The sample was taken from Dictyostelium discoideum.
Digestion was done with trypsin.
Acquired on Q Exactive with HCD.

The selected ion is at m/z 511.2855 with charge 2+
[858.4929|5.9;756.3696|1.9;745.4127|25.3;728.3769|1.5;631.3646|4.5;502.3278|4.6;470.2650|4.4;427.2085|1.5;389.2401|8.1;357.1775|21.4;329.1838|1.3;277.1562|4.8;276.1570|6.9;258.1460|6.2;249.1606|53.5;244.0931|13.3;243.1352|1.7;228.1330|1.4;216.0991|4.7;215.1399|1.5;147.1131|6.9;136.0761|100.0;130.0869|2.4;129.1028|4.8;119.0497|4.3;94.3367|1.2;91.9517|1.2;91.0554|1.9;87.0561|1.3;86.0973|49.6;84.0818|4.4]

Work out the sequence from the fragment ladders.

Converting the precursor at m/z 511.2855 (2+) to neutral mass gives 1020.556 Da.

The y-ion series, read from the C-terminus, with a start of 19.018 (water plus a proton):
y1 147.1131: +128.0953 = K
y2 276.1570: +129.0439 = E
y3 389.2401: +113.0831 = L/I
y4 502.3278: +113.0877 = L/I
y5 631.3646: +129.0368 = E
y6 745.4127: +114.0481 = N
y7 858.4929: +113.0802 = L/I
Step from the final y ion to the whole peptide (MH+): 163.07 = Y

The peptide YINELLEK is the match, with a theoretical mass of 1020.549 Da. The masses do not tell L from I, so that choice is not read from the ladders.

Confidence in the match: 99%
Annotation: 84.08 immonium K-NH3 | 86.10 immonium L/I | 87.06 immonium N | 129.10 y1-H2O | 130.09 y1-NH3 | 136.08 immonium Y | 147.11 y1 | 215.14 int(EL-CO) | 216.10 int(NE-CO) | 228.13 int(IN) | 243.14 int(EL) | 244.09 int(NE) | 249.16 a2 | 258.15 y2-H2O | 276.16 y2 | 277.16 b2 | 357.18 int(INE) | 389.24 y3 | 470.27 int(INEL) | 502.33 y4 | 631.36 y5 | 728.38 y6-NH3 | 745.41 y6 | 858.49 y7